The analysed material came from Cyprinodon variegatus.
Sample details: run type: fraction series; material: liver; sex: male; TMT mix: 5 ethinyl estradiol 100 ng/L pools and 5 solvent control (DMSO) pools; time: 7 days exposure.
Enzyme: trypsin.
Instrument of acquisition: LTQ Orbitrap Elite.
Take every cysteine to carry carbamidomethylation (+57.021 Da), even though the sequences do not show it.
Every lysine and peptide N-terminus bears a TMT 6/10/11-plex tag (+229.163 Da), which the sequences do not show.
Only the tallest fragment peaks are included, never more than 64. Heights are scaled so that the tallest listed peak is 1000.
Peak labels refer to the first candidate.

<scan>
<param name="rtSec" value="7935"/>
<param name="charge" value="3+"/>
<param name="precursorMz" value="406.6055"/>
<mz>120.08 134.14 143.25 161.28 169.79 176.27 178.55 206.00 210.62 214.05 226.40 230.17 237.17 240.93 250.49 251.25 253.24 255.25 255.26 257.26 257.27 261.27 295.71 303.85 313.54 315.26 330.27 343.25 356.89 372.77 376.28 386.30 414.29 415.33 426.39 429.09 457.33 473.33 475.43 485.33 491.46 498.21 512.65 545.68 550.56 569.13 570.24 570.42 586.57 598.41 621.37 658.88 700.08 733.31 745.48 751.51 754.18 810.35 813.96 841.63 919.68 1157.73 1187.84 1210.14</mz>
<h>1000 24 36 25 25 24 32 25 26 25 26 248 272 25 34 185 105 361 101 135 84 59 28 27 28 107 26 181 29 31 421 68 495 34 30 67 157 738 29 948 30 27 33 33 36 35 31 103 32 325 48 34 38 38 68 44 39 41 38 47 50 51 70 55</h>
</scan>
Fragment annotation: 376.28 y1, 473.33 y2, 237.17 y2++, 343.25 b1, 414.29 b2, 485.33 b3, 598.41 b4, 745.48 b5, 315.26 a1, 386.30 a2, 457.33 a3, 570.42 a4, 120.08 F immonium, 230.17 intact tag
Match: IAALFPK - 0.98
Precursor error: -0.2 ppm
Bond coverage: 6 of 6
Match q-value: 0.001
Protein's organism: Cyprinodon variegatus
Precursor neutral mass: 1216.795 Da
Order not fixed by the main ion series: none